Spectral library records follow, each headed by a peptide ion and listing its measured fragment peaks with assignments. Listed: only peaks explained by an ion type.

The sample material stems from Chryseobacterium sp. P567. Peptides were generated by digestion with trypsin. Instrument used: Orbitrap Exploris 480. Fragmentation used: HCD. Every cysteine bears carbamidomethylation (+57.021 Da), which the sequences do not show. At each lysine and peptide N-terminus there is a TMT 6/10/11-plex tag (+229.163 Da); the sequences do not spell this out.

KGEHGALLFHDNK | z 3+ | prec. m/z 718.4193
1411.847   0.09 (b9)
1264.777   0.11 (b8)
1243.698   0.06 (y9)
1236.783   0.03 (a8)
1186.678   0.03 (y8)
1151.692   0.12 (b7)
1123.699   0.04 (a7)
1115.640   0.07 (y7)
1038.608   0.10 (b6)
1010.613   0.05 (a6)
1002.555   0.17 (y6)
967.569   0.06 (b5)
910.549   0.07 (b4)
889.472   0.47 (y5)
832.468   0.16 (b11++)
774.954   0.06 (b10++)
773.490   0.12 (b3)
745.495   0.03 (a3)
742.403   0.55 (y4)
712.748   0.14 (p-NH3+++)
712.415   0.09 (p-H2O+++)
706.426   0.22 (b9++)
690.882   0.04 (y10++)
632.892   0.67 (b8++)
622.353   0.03 (y9++)
605.345   0.58 (y3)
587.426   0.05 (b1)
576.350   1.00 (b7++)
558.324   0.03 (y7++)
519.808   0.82 (b6++)
501.781   0.04 (y6++)
490.318   0.57 (y2)
484.290   0.34 (b5++)
473.291   0.04 (y2-NH3)
455.779   0.14 (b4++)
445.240   0.10 (y5++)
387.250   0.11 (b3++)
376.275   0.13 (y1)
371.706   0.39 (y4++)
285.134   0.06 (int(FH))
253.093   0.06 (int(HD))
230.170   0.35 (cleaved tag)
110.071   0.26 (immonium H)
Assignment confidence: secure, 99%

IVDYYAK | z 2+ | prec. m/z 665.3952
987.533   0.39 (y6)
954.512   0.11 (b6)
888.464   0.26 (y5)
883.473   0.18 (b5)
855.482   0.04 (a5)
773.438   0.49 (y4)
720.413   0.19 (b4)
702.405   0.02 (b4-H2O)
692.420   0.03 (a4)
656.385   0.04 (p-H2O++)
610.376   0.20 (y3)
557.349   0.61 (b3)
447.313   0.25 (y2)
442.322   0.17 (b2)
414.328   0.04 (a2)
376.276   0.39 (y1)
343.254   0.41 (b1)
315.259   0.31 (a1)
230.170   1.00 (cleaved tag)
136.076   0.09 (immonium Y)
Assignment confidence: secure, 99%

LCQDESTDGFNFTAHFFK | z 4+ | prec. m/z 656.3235
1126.624   0.09 (y7)
979.556   0.25 (y6)
962.444   0.13 (b6)
944.435   0.17 (b6-H2O)
878.508   0.33 (y5)
875.412   0.42 (b5)
874.434   0.09 (y13++)
847.418   0.15 (a5)
830.918   0.08 (y12++)
807.471   0.58 (y4)
780.396   0.22 (y11++)
746.370   1.00 (b4)
729.344   0.12 (b4-NH3)
722.882   0.31 (y10++)
694.372   0.08 (y9++)
670.413   0.96 (y3)
631.343   0.37 (b3)
620.837   0.22 (y8++)
603.350   0.11 (a3)
563.816   0.12 (y7++)
523.344   0.78 (y2)
503.285   0.76 (b2)
490.282   0.14 (y6++)
475.290   0.12 (a2)
439.759   0.07 (y5++)
404.240   0.27 (y4++)
376.276   0.55 (y1)
343.254   0.51 (b1)
315.259   0.13 (a1)
285.135   0.08 (int(HF))
274.103   0.06 (int(TDG))
262.118   0.14 (int(FN))
245.077   0.14 (int(DE))
244.092   0.10 (int(QD))
234.124   0.08 (int(FN-CO))
230.170   0.33 (cleaved tag)
227.066   0.14 (int(DE-H2O))
217.081   0.13 (int(ES))
209.103   0.08 (int(AH))
199.071   0.15 (int(ES-H2O))
189.087   0.08 (int(ST))
171.076   0.19 (int(ST-H2O))
161.092   0.06 (int(ST-CO))
120.081   0.64 (immonium F)
110.071   0.37 (immonium H)
Assignment confidence: secure, 99%

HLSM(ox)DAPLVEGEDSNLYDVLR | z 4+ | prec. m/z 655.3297
1110.582   0.12 (b8)
1094.547   0.13 (y9)
1077.523   0.07 (y9-NH3)
979.520   0.16 (y8)
900.443   0.67 (b6)
892.488   0.15 (y7)
836.445   0.10 (b6-CH4SO)
829.407   0.17 (b5)
778.444   0.23 (y6)
765.409   0.11 (b5-CH4SO)
761.421   0.08 (y6-NH3)
665.361   0.69 (y5)
567.345   0.06 (b3)
555.794   0.34 (b8++)
502.298   0.34 (y4)
499.252   0.61 (b7++)
480.313   0.13 (b2)
450.726   1.00 (b6++)
441.720   0.09 (b6-H2O++)
415.207   0.82 (b5++)
387.271   0.32 (y3)
367.229   0.11 (b1)
310.213   0.07 (int(PLV))
288.203   0.11 (y2)
271.177   0.07 (y2-NH3)
230.170   0.16 (cleaved tag)
229.118   0.06 (int(VE))
211.144   0.22 (int(PL))
187.071   0.13 (int(DA))
183.149   0.26 (int(PL-CO))
175.119   0.31 (y1)
159.077   0.06 (int(DA-CO))
136.076   0.39 (immonium Y)
110.071   0.11 (immonium H)
Assignment confidence: secure, 99%

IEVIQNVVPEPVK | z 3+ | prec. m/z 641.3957
1124.689   0.07 (b8)
1025.618   0.20 (b7)
997.622   0.04 (a7)
926.549   0.62 (b6)
898.557   0.08 (a6)
897.561   0.06 (y6)
812.506   0.44 (b5)
798.491   0.93 (y5)
701.435   0.08 (y4)
684.449   0.64 (b4)
683.427   0.04 (y4-H2O)
572.399   1.00 (y3)
571.364   0.67 (b3)
543.371   0.05 (a3)
475.344   0.11 (y2)
472.296   0.15 (b2)
399.750   0.06 (y5++)
376.276   0.57 (y1)
356.193   0.04 (int(IQN))
343.254   0.05 (b1)
326.171   0.09 (int(VPE))
286.702   0.27 (y3++)
243.109   0.17 (int(QN))
242.150   0.04 (int(IQ))
230.170   0.22 (cleaved tag)
227.103   0.24 (int(PE))
199.108   0.20 (int(PE-CO))
197.128   0.08 (int(VP))
169.133   0.09 (int(VP-CO))
Assignment confidence: secure, 99%

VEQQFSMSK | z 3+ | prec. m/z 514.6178
948.496   0.05 (b6)
930.487   0.08 (b6-H2O)
861.464   0.08 (b5)
833.472   0.03 (a5)
828.448   0.14 (y5)
810.434   0.03 (y5-H2O)
714.398   0.70 (b4)
697.371   0.04 (b4-NH3)
686.403   0.16 (a4)
681.380   0.67 (y4)
663.369   0.07 (y4-H2O)
594.348   0.43 (y3)
586.339   0.59 (b3)
576.336   0.03 (y3-H2O)
568.329   0.05 (b3-H2O)
558.344   0.10 (a3)
463.308   0.85 (y2)
458.281   0.51 (b2)
445.296   0.04 (y2-H2O)
440.270   0.04 (b2-H2O)
430.285   0.04 (a2)
376.276   0.26 (y1)
329.238   0.34 (b1)
301.244   0.06 (a1)
258.109   0.02 (int(EQ))
240.098   0.15 (int(EQ-H2O))
235.108   0.04 (int(FS))
230.170   0.23 (cleaved tag)
219.079   0.03 (int(SM))
217.097   0.02 (int(FS-H2O))
207.113   0.03 (int(FS-CO))
191.085   0.07 (int(SM-CO))
120.081   1.00 (immonium F)
Assignment confidence: secure, 99%